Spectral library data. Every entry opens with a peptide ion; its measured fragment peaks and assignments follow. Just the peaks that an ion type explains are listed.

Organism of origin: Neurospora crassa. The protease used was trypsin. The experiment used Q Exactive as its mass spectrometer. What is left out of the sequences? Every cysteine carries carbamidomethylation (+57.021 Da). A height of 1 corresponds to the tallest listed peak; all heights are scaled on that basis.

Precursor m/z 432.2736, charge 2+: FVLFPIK
120.081 (1.000) (F immonium)
129.103 (0.094) (y1-H2O)
130.087 (0.069) (y1-NH3)
147.113 (0.180) (y1)
183.150 (0.203) (int(PI-CO))
185.166 (0.021) (int(VL-CO))
211.145 (0.119) (int(PI))
213.161 (0.014) (int(VL))
217.134 (0.026) (int(FP-CO))
219.150 (0.396) (a2)
233.166 (0.049) (int(LF-CO))
245.129 (0.046) (int(FP))
247.145 (0.073) (b2)
260.198 (0.077) (y2)
261.160 (0.061) (int(LF))
339.240 (0.018) (y3-H2O)
357.251 (0.468) (y3)
358.213 (0.044) (int(LFP))
360.229 (0.015) (b3)
486.309 (0.014) (y4-H2O)
504.320 (0.089) (y4)
617.403 (0.077) (y5)
716.478 (0.025) (y6)
Confidence: confident